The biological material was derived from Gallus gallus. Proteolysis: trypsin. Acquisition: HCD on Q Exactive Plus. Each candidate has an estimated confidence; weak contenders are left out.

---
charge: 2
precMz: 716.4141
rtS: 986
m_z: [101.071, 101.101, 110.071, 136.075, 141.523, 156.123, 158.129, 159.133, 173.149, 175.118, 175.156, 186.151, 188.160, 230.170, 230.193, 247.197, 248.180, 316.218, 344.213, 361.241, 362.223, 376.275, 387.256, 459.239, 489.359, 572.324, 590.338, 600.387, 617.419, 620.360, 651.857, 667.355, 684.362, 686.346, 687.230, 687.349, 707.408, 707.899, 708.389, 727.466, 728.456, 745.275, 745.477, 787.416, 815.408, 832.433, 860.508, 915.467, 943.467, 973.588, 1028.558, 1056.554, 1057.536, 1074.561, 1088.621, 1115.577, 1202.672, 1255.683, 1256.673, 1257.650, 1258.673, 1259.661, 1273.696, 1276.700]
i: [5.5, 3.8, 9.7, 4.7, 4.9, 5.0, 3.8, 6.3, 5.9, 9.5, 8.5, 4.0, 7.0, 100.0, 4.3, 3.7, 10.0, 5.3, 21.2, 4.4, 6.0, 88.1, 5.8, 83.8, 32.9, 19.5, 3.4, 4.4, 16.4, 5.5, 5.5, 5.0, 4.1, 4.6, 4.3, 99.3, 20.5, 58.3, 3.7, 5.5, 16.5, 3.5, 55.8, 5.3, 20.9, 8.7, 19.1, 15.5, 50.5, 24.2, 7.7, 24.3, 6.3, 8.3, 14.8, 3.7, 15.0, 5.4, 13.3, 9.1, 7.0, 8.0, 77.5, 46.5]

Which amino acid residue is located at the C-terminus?
K, lysine.

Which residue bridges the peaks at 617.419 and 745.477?
Observed difference: 128.058. Matching residue: glutamine (Q). Residue mass: 128.059.

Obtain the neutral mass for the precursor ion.
It comes to 1430.814 Da, via (m/z − 1.00728) × 2.

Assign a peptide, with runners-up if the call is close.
{"[TMT6plex]-NDLN[Deamidated]QQIK[TMT6plex]": "almost certain"}

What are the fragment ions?
101.071 (imm. Q); 230.170 (tag ion); 316.218 (a1); 344.213 (b1); 376.275 (y1); 459.239 (b2); 489.359 (y2); 572.324 (b3); 600.387 (y3-NH3); 617.419 (y3); 687.349 (b4); 707.408 (p-H2O 2+); 707.899 (p-NH3 2+); 727.466 (y4-H2O); 728.456 (y4-NH3); 745.477 (y4); 787.416 (a5); 815.408 (b5); 860.508 (y5); 915.467 (a6); 943.467 (b6); 973.588 (y6); 1028.558 (a7); 1056.554 (b7); 1088.621 (y7)

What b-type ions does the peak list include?
b1, b2, b3, b4, b5, b6 and b7.

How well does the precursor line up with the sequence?
The theoretical m/z is 716.4140, which gives an error of +0.1 ppm.

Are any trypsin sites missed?
Zero.

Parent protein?
EMILIN-2 (EMILIN2, A0A8V0X207), residues 384 to 391.